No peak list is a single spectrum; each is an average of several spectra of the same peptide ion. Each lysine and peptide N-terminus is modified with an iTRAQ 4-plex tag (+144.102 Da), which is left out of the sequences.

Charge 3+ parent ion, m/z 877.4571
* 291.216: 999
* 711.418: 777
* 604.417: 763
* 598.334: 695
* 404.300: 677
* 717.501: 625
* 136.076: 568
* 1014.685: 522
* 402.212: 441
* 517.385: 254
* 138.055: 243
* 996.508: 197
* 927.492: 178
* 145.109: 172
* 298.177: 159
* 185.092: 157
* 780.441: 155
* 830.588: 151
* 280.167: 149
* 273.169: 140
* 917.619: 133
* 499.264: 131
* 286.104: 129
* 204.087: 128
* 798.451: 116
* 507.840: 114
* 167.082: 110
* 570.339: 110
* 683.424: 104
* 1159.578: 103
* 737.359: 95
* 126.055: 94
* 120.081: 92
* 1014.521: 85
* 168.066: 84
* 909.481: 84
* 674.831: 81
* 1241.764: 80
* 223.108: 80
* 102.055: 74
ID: QEPVISESYNGST[Phospho]PSILSLIK
Probability: 65%
Runners-up: QEPVISESYNGS[Phospho]TPSILSLIK (35%)
Protein match: DmX-like protein 1 (Dmxl1, Q6PNC0)
Residues: 1244-1264
Ion assignments for the first candidate: E immonium at 102.055, Y immonium at 136.076, cleaved tag at 145.109, int. PS-H2O at 167.082, int. PS at 185.092, b1 at 273.169, int. PSI-H2O at 280.167, y1 at 291.216, int. PSI at 298.177, b2 at 402.212, y2 at 404.300, b3 at 499.264, y8++ at 507.840, y3 at 517.385, a4 at 570.339, b4 at 598.334, y4 at 604.417, a5 at 683.424, b5 at 711.418, y5 at 717.501, b6-H2O at 780.441, b6 at 798.451, y6 at 830.588, b7-H2O at 909.481, y7 at 917.619, b7 at 927.492, b8-H2O at 996.508, b8 at 1014.521, b9-H2O at 1159.578, y11-H3PO4 at 1241.764

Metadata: Species of origin: Mus musculus. The method of fragmentation was HCD.